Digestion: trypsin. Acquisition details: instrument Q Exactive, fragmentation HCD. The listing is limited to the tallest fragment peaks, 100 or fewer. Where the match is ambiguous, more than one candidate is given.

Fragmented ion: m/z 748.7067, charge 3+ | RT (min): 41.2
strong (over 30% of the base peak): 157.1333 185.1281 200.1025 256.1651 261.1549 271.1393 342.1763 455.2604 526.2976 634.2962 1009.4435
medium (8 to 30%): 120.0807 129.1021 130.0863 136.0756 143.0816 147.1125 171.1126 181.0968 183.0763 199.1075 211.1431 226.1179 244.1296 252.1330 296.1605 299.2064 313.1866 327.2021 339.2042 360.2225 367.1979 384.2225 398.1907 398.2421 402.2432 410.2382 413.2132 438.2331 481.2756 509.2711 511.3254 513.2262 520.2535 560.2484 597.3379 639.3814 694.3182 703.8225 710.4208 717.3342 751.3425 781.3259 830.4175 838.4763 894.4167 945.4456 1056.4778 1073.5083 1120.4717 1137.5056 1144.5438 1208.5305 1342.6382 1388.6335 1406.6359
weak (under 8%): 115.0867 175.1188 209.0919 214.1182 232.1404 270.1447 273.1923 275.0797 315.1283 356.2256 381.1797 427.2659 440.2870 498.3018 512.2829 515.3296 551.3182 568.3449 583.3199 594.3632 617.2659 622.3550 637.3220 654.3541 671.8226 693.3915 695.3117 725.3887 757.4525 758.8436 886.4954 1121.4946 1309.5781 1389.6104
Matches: {"ALAAQALAQPTAQDLM[Oxidation]NC[Carbamidomethyl]VNK": "99%"}
Precursor mass error: -2.5 ppm
Bond coverage: 19 of 20
Neutral mass: 2243.098 Da
Annotated peaks:
m/z 115.0867: int(AA-28)
m/z 129.1021: y1-18
m/z 130.0863: y1-17
m/z 143.0816: int(AA)
m/z 147.1125: y1
m/z 157.1333: a2
m/z 171.1126: int(PT-28)
m/z 181.0968: int(PT-18)
m/z 185.1281: b2
m/z 199.1075: int(PT)
m/z 200.1025: int(AQ)
m/z 214.1182: int(VN)
m/z 226.1179: int(QP)
m/z 244.1296: y2-17
m/z 252.1330: int(PTA-18)
m/z 256.1651: b3
m/z 261.1549: y2
m/z 270.1447: int(PTA)
m/z 271.1393: int(AAQ)
m/z 275.0797: int(NC[Carbamidomethyl])
m/z 299.2064: a4
m/z 313.1866: int(QAL)
m/z 315.1283: int(AQD)
m/z 327.2021: b4
m/z 342.1763: int(AAQA)
m/z 360.2225: y3
m/z 384.2225: int(LAAQ)
m/z 410.2382: int(LAQP)
m/z 427.2659: a5
m/z 438.2331: b5-17
m/z 455.2604: b5
m/z 498.3018: a6
m/z 509.2711: b6-17
m/z 513.2262: int(PTAQD)
m/z 520.2535: y4
m/z 526.2976: b6
m/z 560.2484: y9-18^2
m/z 617.2659: y5-17
m/z 622.3550: b7-17
m/z 634.2962: y5
m/z 639.3814: b7
m/z 671.8226: y12-64^2
m/z 693.3915: b8-17
m/z 695.3117: y12-17^2
m/z 703.8225: y12^2
m/z 710.4208: b8
m/z 717.3342: y6-64
m/z 758.8436: y13-18^2
m/z 781.3259: y6
m/z 830.4175: y7-64
m/z 838.4763: b9
m/z 894.4167: y7
m/z 945.4456: y8-64
m/z 1009.4435: y8
m/z 1073.5083: y9-64
m/z 1120.4717: y9-17
m/z 1137.5056: y9
m/z 1144.5438: y10-64
m/z 1208.5305: y10
m/z 1309.5781: y11
m/z 1342.6382: y12-64
m/z 1388.6335: y12-18
m/z 1389.6104: y12-17
m/z 1406.6359: y12